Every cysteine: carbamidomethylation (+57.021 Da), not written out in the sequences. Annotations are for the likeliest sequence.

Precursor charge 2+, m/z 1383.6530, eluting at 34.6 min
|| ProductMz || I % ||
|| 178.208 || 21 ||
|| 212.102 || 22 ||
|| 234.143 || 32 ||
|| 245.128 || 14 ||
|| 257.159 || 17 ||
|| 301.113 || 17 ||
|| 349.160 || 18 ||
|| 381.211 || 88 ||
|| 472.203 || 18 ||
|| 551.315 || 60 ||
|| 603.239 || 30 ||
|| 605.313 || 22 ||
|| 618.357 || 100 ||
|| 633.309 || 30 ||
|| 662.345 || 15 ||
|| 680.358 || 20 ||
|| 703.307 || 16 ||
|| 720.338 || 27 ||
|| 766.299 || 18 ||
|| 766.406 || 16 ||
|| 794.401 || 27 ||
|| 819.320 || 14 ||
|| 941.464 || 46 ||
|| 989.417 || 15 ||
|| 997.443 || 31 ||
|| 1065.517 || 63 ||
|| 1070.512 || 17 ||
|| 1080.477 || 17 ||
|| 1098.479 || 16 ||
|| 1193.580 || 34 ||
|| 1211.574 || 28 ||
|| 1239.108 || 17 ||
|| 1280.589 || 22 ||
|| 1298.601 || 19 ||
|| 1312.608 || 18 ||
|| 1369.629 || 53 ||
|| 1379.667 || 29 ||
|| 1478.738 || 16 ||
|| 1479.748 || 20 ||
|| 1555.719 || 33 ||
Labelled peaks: 381.21 y3 | 551.32 y5 | 1369.63 y13 | 941.46 y8 | 1555.72 y15 | 234.14 y2 | 997.44 b9 | 633.31 b6 | 1379.67 b13-H2O | 1211.57 b11 | 720.34 b7 | 794.40 y7 | 212.10 internal NP | 605.31 a6 | 1280.59 b12-H2O | 680.36 y6 | 1298.60 b12 | 1312.61 y12 | 349.16 internal PNH | 1070.51 y9 | 1080.48 b10-H2O | 301.11 internal NEG | 257.16 a3 | 703.31 b7-NH3 | 662.35 y6-H2O
Suggested sequence: GINPNHSYNTISVGGNAEFNEGIFSK
Probability: 99%
Other contenders: none
Calculated mass: 2765.3045 Da
Error: -4.7 ppm
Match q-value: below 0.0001
Residues whose order the peaks leave open: G1-H6, Y8-N9, T10-I11, G15-A17, G22-I23, S25-K26

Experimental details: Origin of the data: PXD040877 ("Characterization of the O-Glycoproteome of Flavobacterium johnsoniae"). In terms of species, the sample is from Flavobacterium johnsoniae UW101. Sample conditions: strain: UW101; material: soluble fraction; extract: SDS-PAGE gel bands, trypsin digest. The peptides come from proteins digested with trypsin. Tandem mass spectra were obtained on Orbitrap Fusion Lumos.